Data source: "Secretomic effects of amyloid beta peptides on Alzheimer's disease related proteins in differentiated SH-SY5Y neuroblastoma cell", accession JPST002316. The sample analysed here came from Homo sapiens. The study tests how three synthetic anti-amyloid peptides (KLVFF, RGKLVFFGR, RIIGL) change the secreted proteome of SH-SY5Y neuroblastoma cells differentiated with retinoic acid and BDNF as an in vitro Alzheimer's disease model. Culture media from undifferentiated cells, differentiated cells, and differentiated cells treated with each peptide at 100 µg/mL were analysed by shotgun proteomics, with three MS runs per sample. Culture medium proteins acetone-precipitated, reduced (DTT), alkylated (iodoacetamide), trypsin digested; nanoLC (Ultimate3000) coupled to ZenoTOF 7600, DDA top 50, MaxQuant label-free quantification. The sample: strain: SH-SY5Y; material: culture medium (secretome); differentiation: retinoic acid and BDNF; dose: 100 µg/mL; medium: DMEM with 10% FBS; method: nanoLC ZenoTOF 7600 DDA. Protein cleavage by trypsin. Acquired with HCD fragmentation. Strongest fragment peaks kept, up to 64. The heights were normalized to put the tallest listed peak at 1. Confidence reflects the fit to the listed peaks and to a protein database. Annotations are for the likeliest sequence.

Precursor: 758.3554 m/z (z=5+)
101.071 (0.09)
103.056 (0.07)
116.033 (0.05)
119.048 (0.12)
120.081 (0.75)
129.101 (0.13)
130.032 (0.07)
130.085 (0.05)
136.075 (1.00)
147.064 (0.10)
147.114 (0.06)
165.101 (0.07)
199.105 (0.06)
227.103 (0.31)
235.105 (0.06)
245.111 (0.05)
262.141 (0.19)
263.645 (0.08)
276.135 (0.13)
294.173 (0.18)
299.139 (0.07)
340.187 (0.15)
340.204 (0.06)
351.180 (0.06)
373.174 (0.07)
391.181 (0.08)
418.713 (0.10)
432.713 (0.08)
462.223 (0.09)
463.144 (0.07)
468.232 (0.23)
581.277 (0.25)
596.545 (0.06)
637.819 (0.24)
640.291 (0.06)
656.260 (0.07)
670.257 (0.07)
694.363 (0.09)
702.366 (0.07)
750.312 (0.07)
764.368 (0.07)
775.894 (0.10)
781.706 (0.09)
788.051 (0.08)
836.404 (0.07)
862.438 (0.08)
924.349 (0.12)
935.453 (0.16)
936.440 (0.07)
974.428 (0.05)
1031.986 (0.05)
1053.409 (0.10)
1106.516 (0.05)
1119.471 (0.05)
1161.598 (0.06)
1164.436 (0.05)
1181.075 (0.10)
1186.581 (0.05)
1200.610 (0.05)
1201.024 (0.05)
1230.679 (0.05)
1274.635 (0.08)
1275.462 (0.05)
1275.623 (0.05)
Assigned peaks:
- y1+, 147.11
- y2+, 262.14
- y3+, 391.18
- y4+, 462.22
- y6+, 750.31
- y7+, 924.35
- y8+, 1053.41
- y18++, 1119.47
- y19++, 1201.02
- b2+, 294.17
- b5++, 351.18
- b6++, 432.71
- b7+, 935.45
- b7++, 468.23
- b9++, 581.28
- b10+, 1274.64
- b10++, 637.82
- b11++, 694.36
- b12++, 775.89
- b19++, 1181.08
- y1-H2O+, 129.10
- y1-NH3+, 130.09
- y2-NH3+, 245.11
- y3-H2O+, 373.17
- y9-NH3+, 1164.44
- y10-NH3++, 656.26
- internal PE, 227.10
- internal FQ, 276.14
- internal PEL, 340.19
- internal C[Propionamide]C[Carbamidomethyl]Q, 463.14
- Imm-Q, 101.07
- Imm-F, 120.08
- Imm-Y, 136.08
Ranking:
1. RHPYFYAPELLYYANKYNGVFQEC[Propionamide]C[Carbamidomethyl]QAEDK - 0.90
Modifications: propionamide on C24 and carbamidomethylation on C25
Mass error: +4.5 ppm
Cleavages seen: 16 of 29
Neutral mass: 3786.741 Da